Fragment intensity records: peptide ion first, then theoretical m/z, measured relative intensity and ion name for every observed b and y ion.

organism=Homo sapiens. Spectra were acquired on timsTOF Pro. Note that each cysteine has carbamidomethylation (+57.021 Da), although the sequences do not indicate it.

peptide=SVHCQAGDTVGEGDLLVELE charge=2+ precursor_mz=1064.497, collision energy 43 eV
261.145[9999](y(2)) 324.167[5424](b(3)) 390.187[8168](y(3)) 484.197[3962](b(4))
489.255[6767](y(4)) 602.340[4572](y(5)) 612.256[5302](b(5)) 683.293[4023](b(6))
715.424[5366](y(6)) 740.314[4511](b(7)) 830.451[6401](y(7)) 855.341[4694](b(8))
887.472[8232](y(8)) 956.389[5488](b(9)) 1016.515[6220](y(9)) 1055.458[3901](b(10))
1073.536[5424](y(10)) 1112.479[2744](b(11)) 1241.521[6035](b(12)) 1298.543[1647](b(13))
1413.570[610](b(14)) 1516.738[1463](y(15)) 1526.654[3232](b(15)) 1639.738[3659](b(16))

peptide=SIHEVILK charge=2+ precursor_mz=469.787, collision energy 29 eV
260.197[9999](y(2)) 338.182[4382](b(3)) 373.281[6381](y(3)) 467.225[3957](b(4))
566.293[7236](b(5)) 601.392[2170](y(5)) 679.377[2553](b(6)) 738.451[5659](y(6))

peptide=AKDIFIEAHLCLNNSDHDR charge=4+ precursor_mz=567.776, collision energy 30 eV
315.166[7250](b(3)) 372.157[9389](y(6)++) 427.205[4045](y(3)) 428.250[5800](b(4))
429.178[7939](y(7)++) 485.720[7787](y(8)++) 513.274[8700](b(9)++) 542.232[5268](y(4))
565.736[9999](y(9)++) 575.319[4121](b(5)) 629.264[8471](y(5)) 688.403[3359](b(6))
726.326[9389](y(12)++) 743.307[5268](y(6)) 790.847[6869](y(13)++) 847.389[3205](y(14)++)
857.350[7861](y(7)) 920.923[8168](y(15)++) 970.434[5952](y(8)) 1025.542[4809](b(9))
1130.464[7631](y(9)) 1243.548[4733](y(10)) 1298.656[4580](b(11))

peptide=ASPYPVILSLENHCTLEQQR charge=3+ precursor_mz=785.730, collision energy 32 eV
419.193[8485](b(4)) 615.314[3711](b(6)) 757.854[9999](y(12)++) 774.410[4848](y(6))
814.396[7802](y(13)++) 968.999[6591](y(16)++)

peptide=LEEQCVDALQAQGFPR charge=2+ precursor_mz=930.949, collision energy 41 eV
272.172[4255](y(2)) 372.177[5869](b(3)) 419.240[4379](y(3)) 476.262[8344](y(4))
500.235[4091](b(4)) 604.320[4875](y(5)) 660.266[3388](b(5)) 675.357[3305](y(6))
759.334[4255](b(6)) 803.416[9999](y(7)) 874.361[3347](b(7)) 916.500[4504](y(8))
945.398[4338](b(8)) 987.537[3181](y(9)) 1058.482[2519](b(9)) 1102.564[3596](y(10))
1186.541[1322](b(10)) 1201.632[4255](y(11)) 1257.578[3471](b(11)) 1361.663[3430](y(12))
1385.637[2479](b(12)) 1489.722[909](y(13)) 1589.726[826](b(14)) 1618.764[3513](y(14))

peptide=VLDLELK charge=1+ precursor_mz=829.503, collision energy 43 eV
389.239[796](y(3)) 502.324[6991](y(4)) 570.313[9999](b(5)) 617.350[9379](y(5))
683.397[5488](b(6))

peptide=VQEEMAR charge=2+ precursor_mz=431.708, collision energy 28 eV
377.197[3061](y(3)) 506.239[5126](y(4)) 617.260[9999](b(5)) 635.282[8754](y(5))
763.340[8539](y(6))

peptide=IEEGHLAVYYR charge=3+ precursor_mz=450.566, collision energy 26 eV
372.177[585](b(3)) 461.251[6650](y(7)++) 489.761[5956](y(8)++) 501.246[1437](y(3))
554.283[9413](y(9)++) 566.257[5000](b(5)) 600.314[3723](y(4)) 618.804[9096](y(10)++)
671.351[8402](y(5)) 679.341[479](b(6)) 750.378[4362](b(7)) 784.435[9999](y(6))
921.494[2287](y(7)) 978.516[3564](y(8)) 1107.558[4148](y(9))

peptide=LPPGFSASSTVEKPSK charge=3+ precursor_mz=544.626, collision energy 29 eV
331.198[9999](y(3)) 438.245[7670](y(8)++) 459.293[8871](y(4)) 512.287[3684](b(5))
588.335[6240](y(5)) 599.319[8271](b(6)) 634.330[7065](y(12)++) 662.841[4360](y(13)++)
687.404[8119](y(6)) 711.367[7143](y(14)++) 757.388[5712](b(8)) 759.894[6166](y(15)++)
788.451[3984](y(7)) 875.483[6918](y(8)) 962.515[3532](y(9)) 1033.552[3383](y(10))
1120.584[7817](y(11))